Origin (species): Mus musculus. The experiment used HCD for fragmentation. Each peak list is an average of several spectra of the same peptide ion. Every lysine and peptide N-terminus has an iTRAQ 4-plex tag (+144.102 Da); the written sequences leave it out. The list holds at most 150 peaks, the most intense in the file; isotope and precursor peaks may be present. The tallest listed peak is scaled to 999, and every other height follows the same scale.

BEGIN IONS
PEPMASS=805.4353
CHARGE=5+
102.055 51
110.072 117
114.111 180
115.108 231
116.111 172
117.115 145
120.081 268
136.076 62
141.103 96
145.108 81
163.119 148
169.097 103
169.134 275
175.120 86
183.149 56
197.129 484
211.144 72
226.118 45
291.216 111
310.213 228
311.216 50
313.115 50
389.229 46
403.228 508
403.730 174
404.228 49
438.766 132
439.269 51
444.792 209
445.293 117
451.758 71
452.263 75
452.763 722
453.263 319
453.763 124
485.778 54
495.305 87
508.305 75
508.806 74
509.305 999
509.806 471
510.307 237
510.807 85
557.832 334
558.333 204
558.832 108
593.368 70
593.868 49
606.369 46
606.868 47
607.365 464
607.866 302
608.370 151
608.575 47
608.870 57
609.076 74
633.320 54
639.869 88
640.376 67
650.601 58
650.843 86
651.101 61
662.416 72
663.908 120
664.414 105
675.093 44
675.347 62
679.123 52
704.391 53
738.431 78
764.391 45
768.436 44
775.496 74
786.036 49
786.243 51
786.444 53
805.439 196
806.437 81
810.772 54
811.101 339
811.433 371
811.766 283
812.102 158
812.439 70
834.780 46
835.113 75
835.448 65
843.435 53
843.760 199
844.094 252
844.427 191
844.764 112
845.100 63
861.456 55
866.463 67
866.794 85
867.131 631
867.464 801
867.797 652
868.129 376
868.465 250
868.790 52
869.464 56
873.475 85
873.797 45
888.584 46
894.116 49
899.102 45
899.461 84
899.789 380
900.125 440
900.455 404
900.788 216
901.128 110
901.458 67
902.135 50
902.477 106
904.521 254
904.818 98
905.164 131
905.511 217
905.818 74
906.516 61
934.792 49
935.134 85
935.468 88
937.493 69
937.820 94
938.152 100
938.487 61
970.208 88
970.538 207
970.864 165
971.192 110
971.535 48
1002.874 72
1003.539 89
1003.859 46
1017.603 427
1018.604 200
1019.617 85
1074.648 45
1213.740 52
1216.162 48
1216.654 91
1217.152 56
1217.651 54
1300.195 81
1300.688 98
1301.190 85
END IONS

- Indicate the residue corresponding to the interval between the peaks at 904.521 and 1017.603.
  The spacing of 113.082 matches leucine or isoleucine (L/I), whose residue mass is 113.084.

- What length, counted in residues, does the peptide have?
  30 amino acid residues.

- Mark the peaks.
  [(175.120, "y1"), (662.416, "y4"), (775.496, "y5"), (888.584, "y6"), (444.792, "y6^2+"), (1074.648, "y8"), (639.869, "y10^2+"), (704.391, "y11^2+"), (843.760, "y19^3+"), (899.789, "y21^3+"), (937.493, "y22^3+"), (403.228, "b4^2+"), (904.521, "b5"), (452.763, "b5^2+"), (1017.603, "b6"), (509.305, "b6^2+"), (557.832, "b7^2+"), (1213.740, "b8"), (607.365, "b8^2+"), (663.908, "b9^2+"), (1216.162, "y19-H3PO4^2+"), (1300.195, "b19-NH3^2+"), (805.439, "precursor^5+"), (141.103, "int(PA-CO)"), (169.097, "int(PA)"), (169.134, "int(PV-CO)"), (183.149, "int(LP-CO)"), (197.129, "int(PV)"), (211.144, "int(LP)"), (226.118, "int(PQ)"), (310.213, "int(VLP)"), (102.055, "E immonium"), (120.081, "F immonium"), (145.108, "tag ion"), (114.111, "tag reporter"), (115.108, "tag reporter"), (116.111, "tag reporter"), (117.115, "tag reporter"), (311.216, "int(VLP) isotope"), (403.730, "b4^2+ isotope"), (404.228, "b4^2+ 2nd isotope"), (445.293, "y6^2+ isotope"), (453.263, "b5^2+ isotope"), (453.763, "b5^2+ 2nd isotope"), (509.806, "b6^2+ isotope"), (510.307, "b6^2+ 2nd isotope"), (510.807, "b6^2+ 3rd isotope"), (558.333, "b7^2+ isotope"), (558.832, "b7^2+ 2nd isotope"), (607.866, "b8^2+ isotope"), (608.370, "b8^2+ 2nd isotope"), (608.870, "b8^2+ 3rd isotope"), (640.376, "y10^2+ isotope"), (664.414, "b9^2+ isotope"), (844.094, "y19^3+ isotope"), (844.427, "y19^3+ 2nd isotope"), (844.764, "y19^3+ 3rd isotope"), (900.125, "y21^3+ isotope"), (900.455, "y21^3+ 2nd isotope"), (900.788, "y21^3+ 3rd isotope"), (905.511, "b5 isotope"), (906.516, "b5 2nd isotope"), (937.820, "y22^3+ isotope"), (938.152, "y22^3+ 2nd isotope"), (938.487, "y22^3+ 3rd isotope"), (1018.604, "b6 isotope"), (1019.617, "b6 2nd isotope"), (1216.654, "y19-H3PO4^2+ isotope"), (1217.152, "y19-H3PO4^2+ 2nd isotope"), (1217.651, "y19-H3PO4^2+ 3rd isotope"), (1300.688, "b19-NH3^2+ isotope"), (1301.190, "b19-NH3^2+ 2nd isotope")]

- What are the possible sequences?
  1. MKQEVLPVLPAPQKES(ph)AEQEGFADILSQKR [almost certain]

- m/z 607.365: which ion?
  The m/z 607.365 peak is b8^2+, meaning the first 8 residues (MKQEVLPV), charge 2+.

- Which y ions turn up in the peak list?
  y1, y4, y5, y6, y8, y10, y11, y19, y21 and y22.

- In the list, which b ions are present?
  b4, b5, b6, b7, b8 and b9.